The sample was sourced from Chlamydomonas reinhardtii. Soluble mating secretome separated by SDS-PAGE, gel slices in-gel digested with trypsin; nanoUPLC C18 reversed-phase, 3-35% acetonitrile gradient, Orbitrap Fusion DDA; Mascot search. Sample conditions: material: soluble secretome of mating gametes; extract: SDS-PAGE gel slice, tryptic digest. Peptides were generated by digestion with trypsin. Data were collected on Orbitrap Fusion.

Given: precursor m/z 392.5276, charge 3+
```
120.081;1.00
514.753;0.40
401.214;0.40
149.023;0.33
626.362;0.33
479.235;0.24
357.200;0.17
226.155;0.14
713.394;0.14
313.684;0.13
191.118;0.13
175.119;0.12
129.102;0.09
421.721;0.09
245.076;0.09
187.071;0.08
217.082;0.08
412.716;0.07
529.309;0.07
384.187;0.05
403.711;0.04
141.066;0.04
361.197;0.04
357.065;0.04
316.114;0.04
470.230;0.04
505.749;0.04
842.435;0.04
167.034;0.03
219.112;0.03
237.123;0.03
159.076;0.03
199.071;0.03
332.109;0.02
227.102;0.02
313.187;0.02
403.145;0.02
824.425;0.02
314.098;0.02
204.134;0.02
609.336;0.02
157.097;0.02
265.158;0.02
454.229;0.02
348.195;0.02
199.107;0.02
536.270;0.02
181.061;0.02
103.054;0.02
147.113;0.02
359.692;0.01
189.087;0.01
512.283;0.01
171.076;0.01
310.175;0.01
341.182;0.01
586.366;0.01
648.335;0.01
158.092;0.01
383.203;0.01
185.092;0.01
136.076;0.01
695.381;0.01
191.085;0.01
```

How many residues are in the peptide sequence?
It contains 10 residues.

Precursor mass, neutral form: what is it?
The calculation (m/z − 1.00728) × 3 returns 1174.561 Da.

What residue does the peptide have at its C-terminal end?
R (arginine).

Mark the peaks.
175.119 -> y1 +R, 401.214 -> y3 +PE, 529.309 -> y4 +K, 265.158 -> y4²⁺, 626.362 -> y5 +P, 313.684 -> y5²⁺, 713.394 -> y6 +S, 357.200 -> y6²⁺, 842.435 -> y7 +E, 421.721 -> y7²⁺, 479.235 -> y8²⁺ +D, 514.753 -> y9²⁺ +A, 219.112 -> b2 +FA, 158.092 -> y1-NH3, 383.203 -> y3-H2O, 384.187 -> y3-NH3, 512.283 -> y4-NH3, 609.336 -> y5-NH3, 695.381 -> y6-H2O, 348.195 -> y6-H2O²⁺, 824.425 -> y7-H2O, 412.716 -> y7-H2O²⁺, 470.230 -> y8-H2O²⁺, 505.749 -> y9-H2O²⁺, 191.118 -> a2, 157.097 -> int SP-CO, 159.076 -> int AD-CO, 185.092 -> int SP, 187.071 -> int AD, 189.087 -> int ES-CO, 199.071 -> int ES-H2O, 199.107 -> int PE-CO, 217.082 -> int ES, 226.155 -> int PK, 227.102 -> int PE, 245.076 -> int DE, 313.187 -> int SPK, 314.098 -> int DES-H2O, 316.114 -> int ADE, 332.109 -> int DES, 403.145 -> int ADES, 120.081 -> F immonium

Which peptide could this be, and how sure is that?
FADESPKPER (confident, 99%)

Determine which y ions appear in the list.
y1, y3, y4, y5, y6, y7, y8 and y9.

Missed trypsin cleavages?
Missed cleavages: none.

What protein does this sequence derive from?
Pyruvate dehydrogenase E1 component subunit alpha (CHLRE_02g099850v5, A0A2K3E272), residues 420 to 429.

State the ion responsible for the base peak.
Assignment for m/z 120.081: F immonium, i.e. the immonium ion of phenylalanine.